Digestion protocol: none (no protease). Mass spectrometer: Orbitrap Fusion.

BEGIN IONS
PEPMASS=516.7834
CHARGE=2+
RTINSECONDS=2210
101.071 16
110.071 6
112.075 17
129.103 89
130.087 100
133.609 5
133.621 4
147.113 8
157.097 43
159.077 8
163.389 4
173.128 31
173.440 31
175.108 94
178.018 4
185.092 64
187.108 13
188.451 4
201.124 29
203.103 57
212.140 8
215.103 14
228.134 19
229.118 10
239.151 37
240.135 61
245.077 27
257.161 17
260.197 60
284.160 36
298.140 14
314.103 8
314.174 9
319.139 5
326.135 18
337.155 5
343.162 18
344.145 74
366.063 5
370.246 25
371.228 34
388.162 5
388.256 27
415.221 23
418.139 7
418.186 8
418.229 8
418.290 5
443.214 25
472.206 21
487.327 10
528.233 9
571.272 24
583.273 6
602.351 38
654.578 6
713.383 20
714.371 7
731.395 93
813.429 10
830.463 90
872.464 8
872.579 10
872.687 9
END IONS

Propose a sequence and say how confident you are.
TTVEDVQKI, 99%

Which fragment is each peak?
a2 175.108, y6 731.395, y7 830.463, int. VED 344.145, b2-H2O 185.092, y2 260.197, b2 203.103, y5 602.351, b3-H2O 284.160, y3-NH3 371.228, int. TV-CO 173.128, int. TV 201.124, y3 388.256, int. ED 245.077, int. VEDV 443.214, y3-H2O 370.246, int. EDVQ 472.206, y6-H2O 713.383, int. VQ 228.134, int. DVQ 343.162, int. VED-H2O 326.135, int. QK 257.161, Imm-Q 101.071, int. DV 215.103, int. DV-CO 187.108, y7-NH3 813.429, y4 487.327, int. VE 229.118, b5-H2O 528.233, y6-NH3 714.371